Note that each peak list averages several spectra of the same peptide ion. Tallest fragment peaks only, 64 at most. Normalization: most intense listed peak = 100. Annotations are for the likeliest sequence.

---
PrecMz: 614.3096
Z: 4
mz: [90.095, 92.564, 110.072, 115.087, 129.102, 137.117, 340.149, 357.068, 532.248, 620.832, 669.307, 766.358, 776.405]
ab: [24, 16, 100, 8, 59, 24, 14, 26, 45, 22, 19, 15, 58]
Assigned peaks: y6 532.248; y7 +H 669.307; y8 +P 766.358; y10(3+) +DH 340.149; b12(2+) 620.832; b15(2+) +PVD 776.405; a2 129.102; H immonium 110.072
Peptide call: GVRPTVRGTAMNPVDHPHGGGEGR
Estimated confidence: 0.90
Mods: none
Molecular formula: C101H164N38O32S
Cleavages seen: 6 of 23
Source protein: Large ribosomal subunit protein uL2 (rplB, P60422)
Protein positions: 215-238
Order taken from the database: G1-N12, P13-V14, G19-R24

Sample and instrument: The sample was prepared from Escherichia coli. For these spectra the fragmentation method was HCD.